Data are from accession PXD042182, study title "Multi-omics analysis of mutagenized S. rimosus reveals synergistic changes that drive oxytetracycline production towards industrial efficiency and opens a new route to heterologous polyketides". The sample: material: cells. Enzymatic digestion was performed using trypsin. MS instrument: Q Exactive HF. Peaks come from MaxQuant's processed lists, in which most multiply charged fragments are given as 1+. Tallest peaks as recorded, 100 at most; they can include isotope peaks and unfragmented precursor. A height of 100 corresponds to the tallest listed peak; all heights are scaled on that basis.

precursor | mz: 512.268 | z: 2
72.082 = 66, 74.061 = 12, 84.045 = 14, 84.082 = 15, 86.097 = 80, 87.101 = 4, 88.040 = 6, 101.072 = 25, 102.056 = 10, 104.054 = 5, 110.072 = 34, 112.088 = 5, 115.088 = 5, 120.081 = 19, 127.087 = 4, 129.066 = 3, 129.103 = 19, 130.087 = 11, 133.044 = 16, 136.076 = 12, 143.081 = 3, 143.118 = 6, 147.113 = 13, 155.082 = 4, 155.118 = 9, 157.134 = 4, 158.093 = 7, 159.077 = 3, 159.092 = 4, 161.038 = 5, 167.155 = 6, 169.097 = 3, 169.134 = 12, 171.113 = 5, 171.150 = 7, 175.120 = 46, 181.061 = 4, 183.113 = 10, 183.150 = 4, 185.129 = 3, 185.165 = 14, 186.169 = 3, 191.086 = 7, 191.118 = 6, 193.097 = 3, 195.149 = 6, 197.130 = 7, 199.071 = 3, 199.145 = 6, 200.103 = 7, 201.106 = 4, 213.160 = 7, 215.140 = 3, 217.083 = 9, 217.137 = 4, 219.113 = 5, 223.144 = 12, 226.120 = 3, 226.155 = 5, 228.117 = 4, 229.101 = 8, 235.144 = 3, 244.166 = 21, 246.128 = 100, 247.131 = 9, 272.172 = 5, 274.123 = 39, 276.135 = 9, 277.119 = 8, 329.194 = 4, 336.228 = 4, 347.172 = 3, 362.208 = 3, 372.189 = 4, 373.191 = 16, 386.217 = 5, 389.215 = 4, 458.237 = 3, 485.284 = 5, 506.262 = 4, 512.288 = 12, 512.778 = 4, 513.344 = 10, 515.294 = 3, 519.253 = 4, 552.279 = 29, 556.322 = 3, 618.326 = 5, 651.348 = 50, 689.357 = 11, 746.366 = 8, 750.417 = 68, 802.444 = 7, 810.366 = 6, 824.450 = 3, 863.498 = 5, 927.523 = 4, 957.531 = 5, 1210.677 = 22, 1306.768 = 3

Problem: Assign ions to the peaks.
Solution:
175.120: y1 +R
389.215: y3 +VD
552.279: y4 +Y
651.348: y5 +V
750.417: y6 +V
863.498: y7 +L
274.123: b2 +C(cam)L
373.191: b3 +V
158.093: y1-NH3
372.189: y3-NH3
133.044: a1
246.128: a2
171.150: internal VV-CO
185.165: internal LV-CO
199.145: internal VV
213.160: internal LV
362.208: internal VVY
72.082: imm. V
86.097: imm. L/I
88.040: imm. D
112.088: imm. R-NH3
136.076: imm. Y
87.101: imm. L/I isotope
186.169: internal LV-CO isotope
247.131: a2 isotope

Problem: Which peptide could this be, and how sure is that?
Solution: C(cam)LVVYVDR 0.99

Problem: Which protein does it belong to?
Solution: Peptide chain release factor 1 (SRIMR7_36285, A0ABY3ZBE1), residues 122 to 129.

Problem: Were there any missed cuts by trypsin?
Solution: It has none.

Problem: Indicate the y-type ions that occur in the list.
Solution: y1, y3, y4, y5, y6 and y7.

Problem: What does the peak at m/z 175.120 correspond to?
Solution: m/z 175.120 is identified as y1, representing the last residue (R), charge 1+.